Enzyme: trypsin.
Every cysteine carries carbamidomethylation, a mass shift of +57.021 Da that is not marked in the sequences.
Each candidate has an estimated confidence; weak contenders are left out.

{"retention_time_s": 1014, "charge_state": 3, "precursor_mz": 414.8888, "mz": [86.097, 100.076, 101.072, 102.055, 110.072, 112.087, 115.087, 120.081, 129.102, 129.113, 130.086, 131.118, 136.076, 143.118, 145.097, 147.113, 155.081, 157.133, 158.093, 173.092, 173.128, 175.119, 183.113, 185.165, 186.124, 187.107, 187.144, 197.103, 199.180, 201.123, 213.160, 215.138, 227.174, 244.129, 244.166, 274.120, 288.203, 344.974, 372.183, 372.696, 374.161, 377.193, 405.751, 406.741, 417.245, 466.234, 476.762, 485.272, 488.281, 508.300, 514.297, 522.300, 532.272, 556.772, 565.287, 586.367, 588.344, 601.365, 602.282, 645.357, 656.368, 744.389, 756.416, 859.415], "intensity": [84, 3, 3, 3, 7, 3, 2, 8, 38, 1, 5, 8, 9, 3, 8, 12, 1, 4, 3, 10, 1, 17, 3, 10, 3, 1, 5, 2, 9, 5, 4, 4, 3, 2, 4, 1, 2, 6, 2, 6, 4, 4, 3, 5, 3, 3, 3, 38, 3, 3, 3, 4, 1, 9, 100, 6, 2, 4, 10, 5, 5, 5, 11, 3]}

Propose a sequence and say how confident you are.
1. ICGRPHAYLR (0.99)

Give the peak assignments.
  565.29 y9^2+
  86.10 L/I immonium
  485.27 y8^2+
  175.12 y1
  756.42 y6
  556.77 y9-NH3^2+
  136.08 Y immonium
  110.07 H immonium
  522.30 y4
  374.16 int(CGR)
  377.19 y9^3+
  476.76 y8-NH3^2+
  112.09 R-NH3 immonium
  158.09 y1-NH3
  244.13 b4^2+
  288.20 y2
  129.11 R immonium
  274.12 b2